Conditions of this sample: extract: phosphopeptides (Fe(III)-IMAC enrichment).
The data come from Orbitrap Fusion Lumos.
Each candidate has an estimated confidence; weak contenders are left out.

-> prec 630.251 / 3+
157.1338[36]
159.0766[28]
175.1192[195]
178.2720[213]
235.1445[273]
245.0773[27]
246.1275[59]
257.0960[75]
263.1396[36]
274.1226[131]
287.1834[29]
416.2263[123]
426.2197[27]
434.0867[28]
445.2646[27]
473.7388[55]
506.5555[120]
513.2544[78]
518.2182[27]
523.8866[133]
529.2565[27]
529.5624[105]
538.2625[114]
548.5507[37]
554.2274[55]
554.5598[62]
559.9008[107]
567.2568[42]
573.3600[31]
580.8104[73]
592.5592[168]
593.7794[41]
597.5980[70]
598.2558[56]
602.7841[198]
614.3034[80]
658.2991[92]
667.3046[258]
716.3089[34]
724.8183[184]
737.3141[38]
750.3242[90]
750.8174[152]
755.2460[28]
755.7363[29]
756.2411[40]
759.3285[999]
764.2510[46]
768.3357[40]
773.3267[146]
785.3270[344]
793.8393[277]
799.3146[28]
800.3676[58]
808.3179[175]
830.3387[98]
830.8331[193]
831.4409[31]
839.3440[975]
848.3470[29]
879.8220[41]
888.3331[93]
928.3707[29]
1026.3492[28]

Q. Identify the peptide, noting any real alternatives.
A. IC(cam)S(ph)DEEEDEEKGGRR [99%]

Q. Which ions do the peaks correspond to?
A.
| m/z | ion |
|---|---|
| 759.3285 | y(13)-H3PO4²⁺ |
| 839.3440 | y(14)-H3PO4²⁺ |
| 667.3046 | y(11)²⁺ |
| 602.7841 | y(10)²⁺ |
| 175.1192 | y(1) |
| 724.8183 | y(12)²⁺ |
| 808.3179 | y(13)²⁺ |
| 592.5592 | y(14)³⁺ |
| 274.1226 | b(2) |
| 416.2263 | y(7)²⁺ |
| 538.2625 | y(9)²⁺ |
| 888.3331 | y(14)²⁺ |
| 658.2991 | y(11)-H2O²⁺ |
| 597.5980 | parent-H3PO4³⁺ |
| 246.1275 | a(2) |
| 473.7388 | y(8)²⁺ |
| 593.7794 | y(10)-H2O²⁺ |
| 879.8220 | y(14)-NH3²⁺ |
| 716.3089 | y(12)-NH3²⁺ |
| 831.4409 | y(7) |
| 573.3600 | y(5) |
| 287.1834 | y(5)²⁺ |
| 799.3146 | y(13)-H2O²⁺ |
| 245.0773 | internal DE |
| 445.2646 | y(4) |
| 529.2565 | y(9)-H2O²⁺ |